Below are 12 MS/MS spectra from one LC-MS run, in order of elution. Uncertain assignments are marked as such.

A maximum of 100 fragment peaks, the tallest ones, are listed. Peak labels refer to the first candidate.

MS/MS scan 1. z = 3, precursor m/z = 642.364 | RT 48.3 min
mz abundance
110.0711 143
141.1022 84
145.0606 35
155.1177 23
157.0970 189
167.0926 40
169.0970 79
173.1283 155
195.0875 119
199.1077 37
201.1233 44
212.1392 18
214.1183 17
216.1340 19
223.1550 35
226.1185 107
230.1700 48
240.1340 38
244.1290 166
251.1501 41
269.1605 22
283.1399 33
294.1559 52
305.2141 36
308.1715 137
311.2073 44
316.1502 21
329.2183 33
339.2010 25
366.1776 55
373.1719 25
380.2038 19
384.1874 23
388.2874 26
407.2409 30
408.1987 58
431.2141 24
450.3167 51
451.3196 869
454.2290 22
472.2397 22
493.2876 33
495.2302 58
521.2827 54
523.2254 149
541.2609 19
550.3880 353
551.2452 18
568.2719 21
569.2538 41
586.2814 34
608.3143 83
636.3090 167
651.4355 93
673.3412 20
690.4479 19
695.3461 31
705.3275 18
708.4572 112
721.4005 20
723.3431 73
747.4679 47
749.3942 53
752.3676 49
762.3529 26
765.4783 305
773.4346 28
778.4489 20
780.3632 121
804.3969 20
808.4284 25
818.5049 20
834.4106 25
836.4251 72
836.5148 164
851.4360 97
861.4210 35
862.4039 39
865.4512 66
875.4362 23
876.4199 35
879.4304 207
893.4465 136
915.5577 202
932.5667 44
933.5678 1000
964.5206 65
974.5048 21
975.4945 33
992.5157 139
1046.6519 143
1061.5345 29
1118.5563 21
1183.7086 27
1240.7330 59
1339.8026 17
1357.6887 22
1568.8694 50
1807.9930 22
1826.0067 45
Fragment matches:
110.0711	H immonium
141.1022	internal-PA-CO
145.0606	internal-GS
157.0970	b2+
167.0926	internal-GH-CO
169.0970	internal-PA
173.1283	internal-SL-CO
195.0875	internal-GH
201.1233	internal-SL
214.1183	internal-NV
216.1340	a3+
223.1550	internal-HL-CO
226.1185	b3-H2O+
244.1290	b3+
251.1501	internal-HL
283.1399	internal-PAGG
294.1559	internal-VGH
305.2141	intact tag
308.1715	internal-GHL
316.1502	internal-SLD
339.2010	b4-H2O+
373.1719	internal-GSLD
384.1874	internal-PAGGT
407.2409	internal-VGHL
408.1987	internal-NVGH
431.2141	b9-H2O++
451.3196	y1+
454.2290	b5-H2O+
472.2397	b5+
550.3880	y2+
568.2719	b6-H2O+
569.2538	b6-NH3+
586.2814	b6+
651.4355	y3+
690.4479	y4-H2O+
708.4572	y4+
747.4679	y5-H2O+
765.4783	y5+
818.5049	y6-H2O+
836.5148	y6+
851.4360	a9+
861.4210	b9-H2O+
862.4039	b9-NH3+
879.4304	b9+
915.5577	y7-H2O+
933.5678	y7+
964.5206	a10+
974.5048	b10-H2O+
975.4945	b10-NH3+
992.5157	b10+
1046.6519	y8+
1183.7086	y9+
1240.7330	y10+
1339.8026	y11+
1357.6887	b15-H2O+
1568.8694	y13+
1807.9930	y16-H2O+
1826.0067	y16+
Sequence: VGSLDNVGHLPAGGTVK[+304.2071], very strong

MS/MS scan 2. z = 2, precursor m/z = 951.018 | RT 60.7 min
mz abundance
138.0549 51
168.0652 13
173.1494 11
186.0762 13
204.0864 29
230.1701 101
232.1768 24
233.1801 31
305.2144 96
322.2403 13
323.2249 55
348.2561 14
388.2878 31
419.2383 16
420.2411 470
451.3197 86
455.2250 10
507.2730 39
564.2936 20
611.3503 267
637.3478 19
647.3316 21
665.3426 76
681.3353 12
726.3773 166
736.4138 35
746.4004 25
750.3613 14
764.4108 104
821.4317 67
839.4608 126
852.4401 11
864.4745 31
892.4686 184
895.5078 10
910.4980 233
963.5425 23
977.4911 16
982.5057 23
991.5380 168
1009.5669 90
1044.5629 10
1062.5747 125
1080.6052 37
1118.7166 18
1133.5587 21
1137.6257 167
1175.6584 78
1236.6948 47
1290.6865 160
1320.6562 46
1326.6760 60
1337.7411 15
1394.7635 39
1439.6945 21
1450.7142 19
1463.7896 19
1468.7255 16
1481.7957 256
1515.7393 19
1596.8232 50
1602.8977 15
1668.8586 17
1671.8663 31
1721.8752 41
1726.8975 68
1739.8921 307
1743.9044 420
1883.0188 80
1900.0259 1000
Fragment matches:
305.2144	intact tag
420.2411	b1+
451.3197	y1+
507.2730	b2+
564.2936	b3+
611.3503	y2+
637.3478	a4+
647.3316	b4-H2O+
665.3426	b4+
726.3773	y3+
736.4138	a5+
746.4004	b5-H2O+
764.4108	b5+
821.4317	b6+
839.4608	y4+
864.4745	a7+
892.4686	b7+
910.4980	y5+
963.5425	a8+
991.5380	b8+
1009.5669	y6+
1044.5629	b9-H2O+
1062.5747	b9+
1080.6052	y7+
1137.6257	y8+
1175.6584	b10+
1236.6948	y9+
1290.6865	b11+
1337.7411	y10+
1394.7635	y11+
1450.7142	b12+
1463.7896	y12-H2O+
1481.7957	y12+
Sequence: [+304.2071]-N[+0.9840]SGTVGAVALDC[+57.0215]K[+304.2071], very strong

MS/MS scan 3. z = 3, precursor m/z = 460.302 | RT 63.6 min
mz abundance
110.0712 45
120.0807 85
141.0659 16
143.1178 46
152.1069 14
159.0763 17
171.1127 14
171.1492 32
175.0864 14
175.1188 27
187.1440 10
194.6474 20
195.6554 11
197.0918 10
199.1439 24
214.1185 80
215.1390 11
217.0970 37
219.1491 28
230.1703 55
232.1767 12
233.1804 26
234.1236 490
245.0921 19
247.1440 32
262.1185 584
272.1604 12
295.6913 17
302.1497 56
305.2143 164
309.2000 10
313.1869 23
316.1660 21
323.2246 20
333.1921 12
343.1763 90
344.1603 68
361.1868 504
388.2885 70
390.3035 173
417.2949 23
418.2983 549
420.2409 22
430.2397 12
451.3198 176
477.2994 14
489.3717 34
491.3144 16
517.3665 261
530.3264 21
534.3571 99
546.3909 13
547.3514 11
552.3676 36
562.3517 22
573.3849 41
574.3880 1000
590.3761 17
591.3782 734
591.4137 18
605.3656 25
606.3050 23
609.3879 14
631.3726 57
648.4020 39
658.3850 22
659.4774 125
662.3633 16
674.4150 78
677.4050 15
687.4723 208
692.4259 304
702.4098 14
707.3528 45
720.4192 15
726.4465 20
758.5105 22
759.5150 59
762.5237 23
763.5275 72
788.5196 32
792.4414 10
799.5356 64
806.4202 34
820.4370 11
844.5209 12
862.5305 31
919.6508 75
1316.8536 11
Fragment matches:
141.0659	internal-GT[-18.0106]
143.1178	internal-GL-CO
159.0763	internal-TG
171.1127	internal-GL
187.1440	internal-LT-CO
215.1390	internal-LT
272.1604	internal-GLT
305.2143	intact tag
390.3035	a1+
418.2983	b1+
451.3198	y1+
489.3717	a2+
517.3665	b2+
534.3571	y2+
546.3909	a3+
574.3880	b3+
591.3782	y3+
659.4774	a4+
674.4150	y4-H2O+
687.4723	b4+
692.4259	y4+
788.5196	b5+
844.5209	y6-H2O+
862.5305	y6+
Sequence: [+304.2071]-LVGLTGT[-18.0106]K[+304.2071], moderate; else [+304.2071]-LVGLT[-18.0106]GTK[+304.2071], very weak
Too few site-determining ions to place the modification firmly.

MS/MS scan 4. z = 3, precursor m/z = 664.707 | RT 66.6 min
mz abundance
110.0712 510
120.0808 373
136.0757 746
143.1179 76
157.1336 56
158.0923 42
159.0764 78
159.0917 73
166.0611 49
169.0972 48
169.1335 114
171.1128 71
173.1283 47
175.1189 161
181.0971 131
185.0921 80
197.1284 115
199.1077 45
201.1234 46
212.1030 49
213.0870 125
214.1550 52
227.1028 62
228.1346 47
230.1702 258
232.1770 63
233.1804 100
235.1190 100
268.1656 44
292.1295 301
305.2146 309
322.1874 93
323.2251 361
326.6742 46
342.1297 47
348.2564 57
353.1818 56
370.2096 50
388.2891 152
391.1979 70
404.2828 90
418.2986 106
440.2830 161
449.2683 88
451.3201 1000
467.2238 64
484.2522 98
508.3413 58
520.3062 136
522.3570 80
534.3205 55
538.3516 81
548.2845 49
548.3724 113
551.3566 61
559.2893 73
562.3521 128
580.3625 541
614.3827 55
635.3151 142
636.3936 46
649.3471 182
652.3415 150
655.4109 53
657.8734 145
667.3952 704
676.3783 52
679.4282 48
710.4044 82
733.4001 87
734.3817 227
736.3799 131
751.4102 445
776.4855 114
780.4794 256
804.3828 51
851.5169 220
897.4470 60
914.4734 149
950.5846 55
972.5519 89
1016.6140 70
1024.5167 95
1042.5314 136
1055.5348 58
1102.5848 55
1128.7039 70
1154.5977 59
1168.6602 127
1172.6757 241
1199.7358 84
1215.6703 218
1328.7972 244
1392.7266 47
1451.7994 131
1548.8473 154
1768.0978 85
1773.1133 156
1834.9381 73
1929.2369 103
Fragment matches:
136.0757	Y immonium
214.1550	a2+
268.1656	internal-PAV
305.2146	intact tag
353.1818	b3-NH3+
370.2096	b3+
391.1979	internal-VYQ
451.3201	y1+
467.2238	b4-NH3+
484.2522	b4+
559.2893	internal-PAVYQ
562.3521	y2-H2O+
580.3625	y2+
635.3151	b6-NH3+
652.3415	b6+
667.3952	y3+
733.4001	b7-H2O+
734.3817	b7-NH3+
751.4102	b7+
780.4794	y4+
851.5169	y5+
897.4470	b8-NH3+
914.4734	b8+
950.5846	y6+
1024.5167	b9-H2O+
1042.5314	b9+
Sequence: QLQNPAVYQVALSEK[+304.2071], very strong

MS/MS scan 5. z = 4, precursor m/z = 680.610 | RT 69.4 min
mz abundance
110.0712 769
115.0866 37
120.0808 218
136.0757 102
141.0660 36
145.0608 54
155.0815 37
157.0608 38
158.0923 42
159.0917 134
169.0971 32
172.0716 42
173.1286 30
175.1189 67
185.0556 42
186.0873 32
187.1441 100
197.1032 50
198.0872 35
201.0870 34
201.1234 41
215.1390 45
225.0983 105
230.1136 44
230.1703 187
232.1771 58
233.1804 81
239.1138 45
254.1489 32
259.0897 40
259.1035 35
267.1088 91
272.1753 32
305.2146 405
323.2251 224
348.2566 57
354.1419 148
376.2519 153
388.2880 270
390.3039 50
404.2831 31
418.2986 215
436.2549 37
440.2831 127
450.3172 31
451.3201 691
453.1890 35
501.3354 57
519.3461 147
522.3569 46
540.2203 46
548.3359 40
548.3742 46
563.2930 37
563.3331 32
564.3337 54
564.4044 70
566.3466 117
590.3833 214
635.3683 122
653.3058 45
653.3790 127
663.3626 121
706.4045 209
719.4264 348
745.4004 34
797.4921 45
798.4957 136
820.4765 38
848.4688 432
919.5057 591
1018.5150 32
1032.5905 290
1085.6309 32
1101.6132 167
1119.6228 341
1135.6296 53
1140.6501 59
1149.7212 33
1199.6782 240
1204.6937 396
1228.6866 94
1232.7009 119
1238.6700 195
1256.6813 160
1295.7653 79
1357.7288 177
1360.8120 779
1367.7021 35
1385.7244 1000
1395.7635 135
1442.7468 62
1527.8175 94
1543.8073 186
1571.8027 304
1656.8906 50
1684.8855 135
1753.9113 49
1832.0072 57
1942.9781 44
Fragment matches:
110.0712	H immonium
141.0660	internal-AS[-18.0106]
145.0608	internal-SG
157.0608	internal-S[-18.0106]D-CO
158.0923	internal-NA-CO
159.0917	W immonium
172.0716	internal-GN
173.1286	internal-IS-CO
185.0556	internal-S[-18.0106]D
186.0873	internal-NA
197.1032	internal-SH-CO
201.0870	internal-AE
201.1234	internal-IS
225.0983	internal-SH
239.1138	internal-HE-CO
259.1035	internal-SGN
267.1088	internal-HE
305.2146	intact tag
354.1419	internal-SHE
390.3039	a1+
418.2986	b1+
451.3201	y1+
453.1890	internal-HEW
501.3354	b2-H2O+
519.3461	b2+
540.2203	internal-SHEW
548.3359	y2-H2O+
566.3466	y2+
590.3833	b3+
635.3683	y3+
706.4045	y4+
719.4264	b4+
820.4765	a5+
848.4688	b5+
919.5057	b6+
1018.5150	y8-NH3+
1032.5905	b7+
1101.6132	b8-H2O+
1119.6228	b8+
1228.6866	a9+
1238.6700	b9-H2O+
1256.6813	b9+
1357.7288	a10+
1367.7021	b10-H2O+
1385.7244	b10+
1543.8073	a11+
1571.8027	b11+
1656.8906	a12+
1684.8855	b12+
1753.9113	b13-H2O+
1942.9781	b15+
Sequence: [+304.2071]-ITAEEAISHEWISGNAAS[-18.0106]DK[+304.2071], moderate; else [+304.2071]-ITAEEAISHEWIS[-18.0106]GNAASDK[+304.2071], very weak
Too few site-determining ions to place the modification firmly.

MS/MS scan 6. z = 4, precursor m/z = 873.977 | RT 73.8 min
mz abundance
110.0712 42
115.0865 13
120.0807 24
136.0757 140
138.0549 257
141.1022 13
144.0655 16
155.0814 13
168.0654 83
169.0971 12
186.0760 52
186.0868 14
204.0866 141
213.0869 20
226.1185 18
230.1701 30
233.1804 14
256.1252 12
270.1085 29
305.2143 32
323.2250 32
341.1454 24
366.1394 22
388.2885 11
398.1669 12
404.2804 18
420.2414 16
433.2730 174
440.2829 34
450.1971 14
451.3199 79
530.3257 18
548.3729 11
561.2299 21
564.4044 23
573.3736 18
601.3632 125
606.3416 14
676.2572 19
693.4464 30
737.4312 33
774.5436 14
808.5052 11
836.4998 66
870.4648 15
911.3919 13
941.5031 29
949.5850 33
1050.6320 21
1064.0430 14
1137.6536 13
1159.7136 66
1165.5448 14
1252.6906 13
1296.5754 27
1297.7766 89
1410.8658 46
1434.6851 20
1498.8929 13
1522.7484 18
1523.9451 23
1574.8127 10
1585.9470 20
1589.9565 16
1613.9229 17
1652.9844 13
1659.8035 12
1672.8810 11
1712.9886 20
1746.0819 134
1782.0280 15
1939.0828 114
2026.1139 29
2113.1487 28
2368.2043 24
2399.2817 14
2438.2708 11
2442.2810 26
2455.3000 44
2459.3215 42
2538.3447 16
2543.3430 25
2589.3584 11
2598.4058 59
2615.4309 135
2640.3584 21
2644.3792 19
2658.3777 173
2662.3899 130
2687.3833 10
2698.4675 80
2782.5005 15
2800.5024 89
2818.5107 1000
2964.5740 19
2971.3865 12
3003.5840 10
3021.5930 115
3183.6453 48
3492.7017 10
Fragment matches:
305.2143	intact tag
451.3199	y1+
564.4044	y2+
606.3416	b6-H2O+
737.4312	b7+
774.5436	y4+
808.5052	a8+
836.4998	b8+
949.5850	b9+
1050.6320	b10+
1137.6536	b11+
1252.6906	b12+
1498.8929	y10+
1613.9229	y11+
1712.9886	y12+
1939.0828	y14+
2026.1139	y15+
2113.1487	y16+
2640.3584	y21-NH3+
Sequence: RPTPATLVLTSDQSSPEVDEDRIPNPLLK[+304.2071], strong

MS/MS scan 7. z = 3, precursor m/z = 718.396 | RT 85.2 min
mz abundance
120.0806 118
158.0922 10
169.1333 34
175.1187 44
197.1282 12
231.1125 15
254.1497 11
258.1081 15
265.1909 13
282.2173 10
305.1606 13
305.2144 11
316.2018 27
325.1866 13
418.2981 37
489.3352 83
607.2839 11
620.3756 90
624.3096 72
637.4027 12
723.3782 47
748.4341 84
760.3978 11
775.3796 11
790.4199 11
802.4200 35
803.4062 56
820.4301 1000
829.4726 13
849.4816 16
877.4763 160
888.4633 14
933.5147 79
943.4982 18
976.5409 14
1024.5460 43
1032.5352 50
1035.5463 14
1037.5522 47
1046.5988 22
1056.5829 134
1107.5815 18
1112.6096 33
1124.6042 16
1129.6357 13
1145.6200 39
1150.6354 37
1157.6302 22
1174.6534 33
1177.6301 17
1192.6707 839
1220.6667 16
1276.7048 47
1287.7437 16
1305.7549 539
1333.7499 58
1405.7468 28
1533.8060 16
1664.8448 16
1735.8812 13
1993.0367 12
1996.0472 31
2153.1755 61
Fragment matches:
120.0806	F immonium
158.0922	y1-NH3+
169.1333	internal-PV-CO
175.1187	y1+
197.1282	internal-PV
254.1497	internal-PVG
258.1081	internal-QE
305.1606	y2-NH3+
305.2144	intact tag
325.1866	internal-PVGA
418.2981	b1+
489.3352	b2+
607.2839	y6-NH3+
620.3756	b3+
624.3096	y6+
723.3782	y7+
748.4341	b4+
802.4200	y8-H2O+
803.4062	y8-NH3+
820.4301	y8+
849.4816	a5+
877.4763	b5+
933.5147	y9+
976.5409	b6+
1046.5988	y10+
1107.5815	b7+
1177.6301	y11+
1192.6707	a8+
1220.6667	b8+
1276.7048	y12+
1305.7549	a9+
1333.7499	b9+
1405.7468	y13+
1533.8060	y14+
1664.8448	y15+
1735.8812	y16+
2153.1755	p+
Sequence: [+304.2071]-LAMQEVMILPVGASSFR, moderate

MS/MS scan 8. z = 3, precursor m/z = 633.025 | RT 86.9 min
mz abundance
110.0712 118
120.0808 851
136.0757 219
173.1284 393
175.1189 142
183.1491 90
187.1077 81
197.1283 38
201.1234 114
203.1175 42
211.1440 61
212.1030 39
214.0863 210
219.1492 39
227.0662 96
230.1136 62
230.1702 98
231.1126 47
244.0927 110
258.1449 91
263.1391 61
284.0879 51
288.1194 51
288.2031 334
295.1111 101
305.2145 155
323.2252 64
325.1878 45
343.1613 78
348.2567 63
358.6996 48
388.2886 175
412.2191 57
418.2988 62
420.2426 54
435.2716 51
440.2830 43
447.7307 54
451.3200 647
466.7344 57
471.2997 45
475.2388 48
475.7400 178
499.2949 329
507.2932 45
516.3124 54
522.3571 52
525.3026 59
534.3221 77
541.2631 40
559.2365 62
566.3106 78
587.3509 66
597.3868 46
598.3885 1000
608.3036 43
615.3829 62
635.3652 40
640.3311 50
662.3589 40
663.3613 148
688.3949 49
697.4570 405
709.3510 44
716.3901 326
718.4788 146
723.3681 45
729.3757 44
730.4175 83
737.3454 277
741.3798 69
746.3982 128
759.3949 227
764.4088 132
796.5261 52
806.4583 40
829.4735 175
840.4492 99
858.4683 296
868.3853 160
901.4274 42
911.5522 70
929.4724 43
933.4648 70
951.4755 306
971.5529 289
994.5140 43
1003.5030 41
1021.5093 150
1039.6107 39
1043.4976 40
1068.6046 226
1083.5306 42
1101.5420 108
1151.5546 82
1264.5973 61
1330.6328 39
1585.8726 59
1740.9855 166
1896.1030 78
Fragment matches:
120.0808	F immonium
173.1284	a2+
201.1234	b2+
212.1030	internal-GAT-H2O
230.1136	internal-GAT
258.1449	b3+
305.2145	intact tag
343.1613	internal-DVQ
412.2191	b5-H2O+
451.3200	y1+
525.3026	b6-H2O+
598.3885	y2+
697.4570	y3+
741.3798	b8-H2O+
759.3949	b8+
796.5261	y4+
840.4492	b9-H2O+
911.5522	y5+
1039.6107	y6+
1083.5306	b11-H2O+
1101.5420	b11+
Sequence: SIGATLTDVQDVVFK[+304.2071], very strong

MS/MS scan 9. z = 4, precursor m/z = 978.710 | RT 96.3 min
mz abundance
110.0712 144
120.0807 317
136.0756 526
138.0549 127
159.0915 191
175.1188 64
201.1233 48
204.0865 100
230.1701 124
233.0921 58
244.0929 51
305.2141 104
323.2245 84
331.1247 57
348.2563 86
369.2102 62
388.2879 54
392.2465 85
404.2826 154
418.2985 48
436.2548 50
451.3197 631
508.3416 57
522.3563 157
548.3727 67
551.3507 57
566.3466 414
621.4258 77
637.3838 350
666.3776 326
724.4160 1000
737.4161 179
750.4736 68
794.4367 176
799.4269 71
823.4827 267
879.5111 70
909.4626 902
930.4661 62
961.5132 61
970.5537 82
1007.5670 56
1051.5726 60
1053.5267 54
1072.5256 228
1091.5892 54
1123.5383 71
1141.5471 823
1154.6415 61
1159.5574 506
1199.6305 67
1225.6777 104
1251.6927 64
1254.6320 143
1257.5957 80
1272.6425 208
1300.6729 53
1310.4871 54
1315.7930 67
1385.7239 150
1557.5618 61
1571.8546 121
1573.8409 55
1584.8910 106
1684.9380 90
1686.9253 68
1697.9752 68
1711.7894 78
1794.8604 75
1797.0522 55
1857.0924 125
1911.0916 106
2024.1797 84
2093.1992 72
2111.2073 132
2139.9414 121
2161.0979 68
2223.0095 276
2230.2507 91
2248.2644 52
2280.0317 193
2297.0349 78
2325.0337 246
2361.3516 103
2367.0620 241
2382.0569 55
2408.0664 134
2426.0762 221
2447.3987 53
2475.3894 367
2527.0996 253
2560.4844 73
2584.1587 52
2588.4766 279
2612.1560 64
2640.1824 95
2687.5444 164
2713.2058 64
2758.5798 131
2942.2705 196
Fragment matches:
120.0807	F immonium
136.0756	Y immonium
159.0915	W immonium
201.1233	internal-SL
244.0929	internal-DAG
305.2141	intact tag
331.1247	internal-TGGD
404.2826	b1+
451.3197	y1+
551.3507	b2+
566.3466	y2+
637.3838	y3+
666.3776	b3+
724.4160	y4+
737.4161	b4+
794.4367	b5+
823.4827	y5+
909.4626	b6+
970.5537	y6+
1072.5256	b7+
1141.5471	b8-H2O+
1159.5574	b8+
1199.6305	y9+
1254.6320	b9-H2O+
1272.6425	b9+
1300.6729	y10+
1385.7239	b10+
2139.9414	b17+
2223.0095	y18+
2280.0317	y19+
2297.0349	a19+
2325.0337	b19+
2367.0620	y20+
2408.0664	b20-H2O+
2426.0762	b20+
2527.0996	y21+
2584.1587	a21+
2612.1560	b21+
2640.1824	y22+
2713.2058	b22+
2942.2705	b25+
Sequence: [+304.2071]-VFDAGDYSLLC[+57.0215]SGPSEDGQTWTGGDFVSADK[+304.2071] plus a sodium ion in place of a proton (+21.982 Da), site not determined, strong

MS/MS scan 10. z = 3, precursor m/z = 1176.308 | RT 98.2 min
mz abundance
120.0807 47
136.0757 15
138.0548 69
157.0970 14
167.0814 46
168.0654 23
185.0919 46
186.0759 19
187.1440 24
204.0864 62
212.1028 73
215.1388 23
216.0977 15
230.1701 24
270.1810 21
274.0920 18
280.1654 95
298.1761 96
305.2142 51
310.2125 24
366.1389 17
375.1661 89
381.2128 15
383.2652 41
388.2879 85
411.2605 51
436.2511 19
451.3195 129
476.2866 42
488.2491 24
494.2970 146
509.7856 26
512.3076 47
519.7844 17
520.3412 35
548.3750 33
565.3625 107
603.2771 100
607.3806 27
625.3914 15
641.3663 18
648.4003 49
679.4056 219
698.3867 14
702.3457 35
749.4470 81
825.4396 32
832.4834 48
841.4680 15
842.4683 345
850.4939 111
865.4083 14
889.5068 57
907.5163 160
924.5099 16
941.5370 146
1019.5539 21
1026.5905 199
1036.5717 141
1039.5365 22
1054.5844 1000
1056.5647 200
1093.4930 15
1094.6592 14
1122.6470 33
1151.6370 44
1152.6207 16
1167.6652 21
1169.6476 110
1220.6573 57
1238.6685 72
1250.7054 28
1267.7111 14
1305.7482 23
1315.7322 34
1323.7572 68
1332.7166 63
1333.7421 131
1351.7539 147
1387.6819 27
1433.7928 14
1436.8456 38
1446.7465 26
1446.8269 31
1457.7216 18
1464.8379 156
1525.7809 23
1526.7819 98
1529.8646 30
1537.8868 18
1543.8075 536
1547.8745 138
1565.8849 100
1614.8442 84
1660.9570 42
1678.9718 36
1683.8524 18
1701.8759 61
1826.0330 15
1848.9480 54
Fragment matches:
120.0807	F immonium
136.0757	Y immonium
157.0970	internal-PS-CO
167.0814	internal-PS-H2O
185.0919	internal-PS
187.1440	internal-IT-CO
212.1028	internal-PN
215.1388	internal-IT
216.0977	internal-SQ
280.1654	internal-PSL-H2O
298.1761	internal-PSL
305.2142	intact tag
375.1661	internal-PNY
411.2605	internal-PSLI
451.3195	y1+
488.2491	internal-PNYL
512.3076	internal-PSLIT
519.7844	y6-H2O++
520.3412	b2+
565.3625	y2+
603.2771	internal-PNYLD
625.3914	internal-PSLITI
648.4003	b3+
679.4056	y3+
702.3457	internal-PNYLDV
749.4470	b4+
825.4396	y4-NH3+
832.4834	b5-H2O+
842.4683	y4+
850.4939	b5+
889.5068	b6-H2O+
907.5163	b6+
924.5099	y5-NH3+
941.5370	y5+
1026.5905	a7+
1036.5717	b7-H2O+
1039.5365	y6-NH3+
1054.5844	b7+
1056.5647	y6+
1151.6370	b8+
1152.6207	y7-NH3+
1169.6476	y7+
1220.6573	b9-H2O+
1238.6685	b9+
1323.7572	a10+
1332.7166	y8+
1333.7421	b10-H2O+
1351.7539	b10+
1436.8456	a11+
1446.7465	y9+
1446.8269	b11-H2O+
1464.8379	b11+
1526.7819	y10-NH3+
1537.8868	a12+
1543.8075	y10+
1547.8745	b12-H2O+
1565.8849	b12+
1614.8442	y11+
1660.9570	b13-H2O+
1678.9718	b13+
1683.8524	y12-H2O+
1701.8759	y12+
1826.0330	b14+
1848.9480	y13+
Sequence: K[+304.2071]SQTTGFPSLITIFSAPNYLDVYNNK[+304.2071], very strong

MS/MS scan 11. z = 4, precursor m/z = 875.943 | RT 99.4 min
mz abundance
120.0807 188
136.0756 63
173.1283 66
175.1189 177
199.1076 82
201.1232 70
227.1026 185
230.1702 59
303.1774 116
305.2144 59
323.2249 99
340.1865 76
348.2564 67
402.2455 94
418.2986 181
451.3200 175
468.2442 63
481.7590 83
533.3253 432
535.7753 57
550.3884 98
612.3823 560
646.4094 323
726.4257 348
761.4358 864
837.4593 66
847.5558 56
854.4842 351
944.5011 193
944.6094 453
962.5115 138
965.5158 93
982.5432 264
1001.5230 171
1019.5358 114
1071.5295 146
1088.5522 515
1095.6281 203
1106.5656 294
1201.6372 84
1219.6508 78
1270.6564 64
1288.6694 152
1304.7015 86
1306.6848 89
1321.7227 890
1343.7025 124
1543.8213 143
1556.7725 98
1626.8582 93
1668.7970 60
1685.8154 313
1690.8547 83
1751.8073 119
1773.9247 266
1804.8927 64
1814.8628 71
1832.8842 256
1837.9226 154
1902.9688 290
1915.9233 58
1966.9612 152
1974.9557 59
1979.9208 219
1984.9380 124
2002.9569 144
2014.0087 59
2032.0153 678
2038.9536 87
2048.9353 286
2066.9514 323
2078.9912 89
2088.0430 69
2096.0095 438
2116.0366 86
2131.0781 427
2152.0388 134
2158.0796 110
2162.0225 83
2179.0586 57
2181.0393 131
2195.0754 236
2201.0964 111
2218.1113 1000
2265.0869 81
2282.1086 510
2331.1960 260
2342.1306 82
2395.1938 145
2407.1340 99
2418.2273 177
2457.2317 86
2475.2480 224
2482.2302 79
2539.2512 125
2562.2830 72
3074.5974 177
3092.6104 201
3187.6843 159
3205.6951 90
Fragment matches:
120.0807	F immonium
173.1283	internal-SL-CO
175.1189	y1+
199.1076	internal-PE-CO
201.1232	internal-SL
227.1026	internal-PE
303.1774	y2+
305.2144	intact tag
340.1865	internal-LPE
402.2455	y3+
418.2986	b1+
468.2442	internal-PELQ
533.3253	b2+
612.3823	y5+
646.4094	b3+
726.4257	y6+
761.4358	b4+
837.4593	y7-NH3+
854.4842	y7+
944.5011	b6-H2O+
962.5115	b6+
965.5158	y8-NH3+
982.5432	y8+
1001.5230	b7-H2O+
1019.5358	b7+
1088.5522	b8-H2O+
1095.6281	y9+
1106.5656	b8+
1201.6372	b9-H2O+
1219.6508	b9+
1288.6694	b10-H2O+
1304.7015	y11-NH3+
1306.6848	b10+
1321.7227	y11+
1668.7970	b13-NH3+
1685.8154	b13+
1804.8927	a14+
1814.8628	b14-H2O+
1832.8842	b14+
1902.9688	y16-CH4SO+
1915.9233	b15-CH4SO+
1966.9612	y16+
1979.9208	b15+
2002.9569	b16-CH4SO+
2032.0153	y17-CH4SO+
2038.9536	a16+
2048.9353	b16-H2O+
2066.9514	b16+
2078.9912	y17-NH3+
2096.0095	y17+
2116.0366	b17-CH4SO+
2131.0781	y18-CH4SO+
2162.0225	b17-H2O+
2195.0754	y18+
2218.1113	y19-CH4SO+
2265.0869	y19-NH3+
2282.1086	y19+
2331.1960	y20-CH4SO+
2342.1306	b19-CH4SO+
2395.1938	y20+
2418.2273	y21-CH4SO+
2475.2480	y22-CH4SO+
2482.2302	y21+
2539.2512	y22+
2562.2830	y23-CH4SO+
Sequence: [+304.2071]-LDLDNSGSLSVEEFM[+15.9949]SLPELQQNPLVQR and a sodium ion in place of a proton (+21.982 Da), position not fixed by the fragments, strong

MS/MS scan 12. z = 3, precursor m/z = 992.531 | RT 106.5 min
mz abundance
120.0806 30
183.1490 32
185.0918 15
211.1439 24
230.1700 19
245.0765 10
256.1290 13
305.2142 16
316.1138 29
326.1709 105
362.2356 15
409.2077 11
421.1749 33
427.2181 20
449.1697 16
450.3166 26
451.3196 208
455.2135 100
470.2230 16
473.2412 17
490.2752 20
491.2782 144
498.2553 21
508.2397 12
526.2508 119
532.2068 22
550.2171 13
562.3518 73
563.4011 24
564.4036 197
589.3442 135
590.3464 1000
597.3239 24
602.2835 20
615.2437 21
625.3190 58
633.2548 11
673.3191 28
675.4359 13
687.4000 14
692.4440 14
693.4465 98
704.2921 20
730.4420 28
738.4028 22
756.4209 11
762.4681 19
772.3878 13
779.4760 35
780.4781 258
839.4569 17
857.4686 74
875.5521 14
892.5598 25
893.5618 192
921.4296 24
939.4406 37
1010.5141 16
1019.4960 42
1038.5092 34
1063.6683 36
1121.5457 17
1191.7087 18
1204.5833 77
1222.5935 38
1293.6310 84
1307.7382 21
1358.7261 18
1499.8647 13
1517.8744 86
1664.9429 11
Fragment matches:
120.0806	F immonium
183.1490	internal-PL-CO
211.1439	internal-PL
245.0765	internal-DE
305.2142	intact tag
316.1138	internal-DEA
326.1709	internal-EVP
362.2356	b1+
449.1697	internal-VPC[+47.9847]T
451.3196	y1+
455.2135	internal-PLDE
473.2412	internal-FPLD
491.2782	b2+
526.2508	internal-PLDEA
550.2171	internal-PC[+47.9847]TVT
562.3518	a3+
564.4036	y2+
590.3464	b3+
625.3190	internal-PLDEAV
675.4359	y3-H2O+
687.4000	b4+
693.4465	y3+
762.4681	y4-H2O+
780.4781	y4+
875.5521	y5-H2O+
893.5618	y5+
921.4296	b6-H2O+
939.4406	b6+
1010.5141	a7+
1038.5092	b7+
1063.6683	y7+
1121.5457	b8-H2O+
1222.5935	b9-H2O+
1293.6310	b10-H2O+
1307.7382	y9+
1499.8647	y11-H2O+
1517.8744	y11+
1664.9429	y12+
Sequence: [+304.2071]-GEVPC[+47.9847]TVTTAFPLDEAVLSELK[+304.2071], strong

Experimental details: Sample organism: Rattus norvegicus. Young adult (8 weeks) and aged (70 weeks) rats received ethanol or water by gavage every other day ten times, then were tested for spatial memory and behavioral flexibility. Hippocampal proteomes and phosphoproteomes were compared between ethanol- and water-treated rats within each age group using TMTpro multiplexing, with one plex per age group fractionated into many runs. Sample details: material: hippocampus; time: young adult (8 weeks old at start); tmt mix: ethanol gavage and water gavage rats; fraction: 21. Digestion: trypsin. Spectrometer: Q Exactive HF.